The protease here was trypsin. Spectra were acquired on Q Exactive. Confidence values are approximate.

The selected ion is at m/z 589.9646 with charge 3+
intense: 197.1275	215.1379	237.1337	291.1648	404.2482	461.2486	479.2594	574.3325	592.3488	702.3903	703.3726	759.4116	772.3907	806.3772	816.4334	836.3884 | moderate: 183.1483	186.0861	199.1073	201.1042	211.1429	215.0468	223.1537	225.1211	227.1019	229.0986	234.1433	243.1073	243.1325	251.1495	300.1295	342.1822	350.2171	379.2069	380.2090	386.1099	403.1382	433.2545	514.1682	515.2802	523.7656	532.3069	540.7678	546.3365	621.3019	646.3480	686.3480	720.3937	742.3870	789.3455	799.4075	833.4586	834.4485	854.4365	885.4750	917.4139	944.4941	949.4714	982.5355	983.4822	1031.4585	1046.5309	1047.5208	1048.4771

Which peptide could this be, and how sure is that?
EIVHVQAGQCGNQIGSK
Reliability: confident

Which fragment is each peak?
- int(GQ), 186.0861
- a2, 215.1379
- b2-H2O, 225.1211
- y2, 234.1433
- int(VH), 237.1337
- int(NQ), 243.1073
- b2, 243.1325
- y3, 291.1648
- int(GNQ), 300.1295
- int(IVH), 350.2171
- b7-H2O++, 380.2090
- int(QCGN), 403.1382
- y4, 404.2482
- b4-H2O, 461.2486
- b4, 479.2594
- y5-NH3, 515.2802
- y5, 532.3069
- y6, 646.3480
- y7-NH3, 686.3480
- y7, 703.3726
- b7-H2O, 759.4116
- y8-NH3, 789.3455
- y8, 806.3772
- b8-H2O, 816.4334
- b8, 834.4485
- y9-NH3, 917.4139
- b9-H2O, 944.4941
- b10-NH3, 1048.4771

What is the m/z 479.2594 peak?
Peak m/z 479.2594 -> b4: the first 4 residues (EIVH), charge 1+.